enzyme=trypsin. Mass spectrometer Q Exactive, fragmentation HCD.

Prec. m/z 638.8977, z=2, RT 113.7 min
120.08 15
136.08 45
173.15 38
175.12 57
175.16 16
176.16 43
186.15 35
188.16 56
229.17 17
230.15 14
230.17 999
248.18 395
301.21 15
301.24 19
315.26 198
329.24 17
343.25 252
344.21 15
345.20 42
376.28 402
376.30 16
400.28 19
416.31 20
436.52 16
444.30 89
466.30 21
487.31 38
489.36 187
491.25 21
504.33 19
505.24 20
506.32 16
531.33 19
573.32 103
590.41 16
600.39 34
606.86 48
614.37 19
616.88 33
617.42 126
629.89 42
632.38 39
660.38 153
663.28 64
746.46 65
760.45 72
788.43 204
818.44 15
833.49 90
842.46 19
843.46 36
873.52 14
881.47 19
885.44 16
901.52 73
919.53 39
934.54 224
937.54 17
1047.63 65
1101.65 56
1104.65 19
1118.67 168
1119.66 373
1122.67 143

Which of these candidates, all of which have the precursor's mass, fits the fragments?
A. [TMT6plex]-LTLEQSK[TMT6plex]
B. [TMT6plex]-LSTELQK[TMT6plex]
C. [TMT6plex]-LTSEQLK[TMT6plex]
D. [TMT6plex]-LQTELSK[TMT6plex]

C
b and y ions matched to peaks: 6 for A, 9 for B, 12 for C and 4 for D.

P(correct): 99%
Ions assigned:
230.17 → cleaved tag
315.26 → a1
343.25 → b1
376.28 → y1
416.31 → a2
444.30 → b2
489.36 → y2
531.33 → b3
600.39 → y3-NH3
617.42 → y3
629.89 → p-H2O++
632.38 → a4
660.38 → b4
746.46 → y4
788.43 → b5
833.49 → y5
873.52 → a6
901.52 → b6
934.54 → y6